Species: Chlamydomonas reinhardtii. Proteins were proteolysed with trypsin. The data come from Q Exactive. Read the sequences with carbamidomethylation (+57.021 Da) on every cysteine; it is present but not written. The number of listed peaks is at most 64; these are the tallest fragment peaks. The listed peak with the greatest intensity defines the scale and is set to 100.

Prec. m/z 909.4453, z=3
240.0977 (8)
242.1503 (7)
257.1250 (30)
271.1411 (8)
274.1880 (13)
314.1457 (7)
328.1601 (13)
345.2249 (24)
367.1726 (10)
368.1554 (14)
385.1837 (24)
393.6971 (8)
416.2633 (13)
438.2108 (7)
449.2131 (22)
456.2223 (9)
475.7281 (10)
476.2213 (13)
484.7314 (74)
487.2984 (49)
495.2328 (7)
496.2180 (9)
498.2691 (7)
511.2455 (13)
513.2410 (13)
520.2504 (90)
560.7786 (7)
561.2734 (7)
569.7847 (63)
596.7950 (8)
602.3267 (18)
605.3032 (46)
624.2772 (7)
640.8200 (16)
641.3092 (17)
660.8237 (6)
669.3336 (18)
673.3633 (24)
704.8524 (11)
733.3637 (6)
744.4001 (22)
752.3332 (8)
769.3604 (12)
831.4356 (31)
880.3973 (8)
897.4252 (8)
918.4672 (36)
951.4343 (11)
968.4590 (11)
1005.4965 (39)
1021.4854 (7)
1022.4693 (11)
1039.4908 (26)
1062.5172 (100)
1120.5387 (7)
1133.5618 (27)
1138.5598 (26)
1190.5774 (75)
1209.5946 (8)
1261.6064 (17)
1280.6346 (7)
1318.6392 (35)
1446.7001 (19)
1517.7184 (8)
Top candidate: QQQQQQQAAVAAGAGAGAGSSSAADAAAVR (confidence 99%)
Modified residues: none
Molecular formula: C108H180N40O43
Theoretical neutral mass: 2725.3128 Da
Precursor error: +0.5 ppm
Explained intensity: 67%
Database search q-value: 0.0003
Protein: Uncharacterized protein (CHLRE_14g615450v5, A0A2K3CXJ4)
Species: Chlamydomonas reinhardtii
Neutral mass: 2725.314 Da
Order not fixed by the main ion series: G13-A14, V29-R30
Peak labels:
b2-NH3+: 240.0977
internal-AAV: 242.1503
b2+: 257.1250
internal-QAA: 271.1411
y2+: 274.1880
internal-QQA: 328.1601
y3+: 345.2249
b3-H2O+: 367.1726
b3-NH3+: 368.1554
b3+: 385.1837
y4+: 416.2633
internal-QQQA: 456.2223
y5+: 487.2984
b4-H2O+: 495.2328
b4-NH3+: 496.2180
b4+: 513.2410
y6+: 602.3267
b5-NH3+: 624.2772
b5+: 641.3092
y7+: 673.3633
y8+: 744.4001
b6-NH3+: 752.3332
b6+: 769.3604
y9+: 831.4356
b7-NH3+: 880.3973
b7+: 897.4252
y10+: 918.4672
b8-NH3+: 951.4343
b8+: 968.4590
y11+: 1005.4965
b9-H2O+: 1021.4854
b9-NH3+: 1022.4693
b9+: 1039.4908
y12+: 1062.5172
b10-H2O+: 1120.5387
y13+: 1133.5618
b10+: 1138.5598
y14+: 1190.5774
b11+: 1209.5946
y15+: 1261.6064
b12+: 1280.6346
y16+: 1318.6392
y18+: 1446.7001
y19+: 1517.7184